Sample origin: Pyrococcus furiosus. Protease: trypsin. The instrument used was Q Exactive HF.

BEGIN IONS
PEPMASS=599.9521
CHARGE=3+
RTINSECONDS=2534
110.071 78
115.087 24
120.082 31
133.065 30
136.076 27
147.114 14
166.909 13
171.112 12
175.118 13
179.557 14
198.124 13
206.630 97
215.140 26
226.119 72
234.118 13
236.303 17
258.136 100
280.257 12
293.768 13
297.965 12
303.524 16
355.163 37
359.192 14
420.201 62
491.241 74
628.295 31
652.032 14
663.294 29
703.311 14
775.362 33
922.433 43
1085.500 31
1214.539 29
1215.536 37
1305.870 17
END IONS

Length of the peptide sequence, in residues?
The peptide is 16 residues long.

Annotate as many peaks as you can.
{"175.118": "y1 +R", "420.201": "y4 +MGG", "491.241": "y5 +A", "628.295": "y6 +H", "775.362": "y7 +F", "922.433": "y8 +F", "1085.500": "y9 +Y", "1214.539": "y10 +E", "359.192": "b4", "663.294": "y11-NH3^2", "171.112": "int(GL)", "198.124": "int(PQ-CO)", "215.140": "int(LT)", "226.119": "int(PQ)", "355.163": "int(PQE)", "110.071": "H immonium", "120.082": "F immonium", "136.076": "Y immonium", "1215.536": "y10 M+1"}

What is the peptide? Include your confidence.
SGLTPQEYFFHAMGGR
How sure: firm
Next best: none in contention

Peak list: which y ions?
y1, y4, y5, y6, y7, y8, y9 and y10.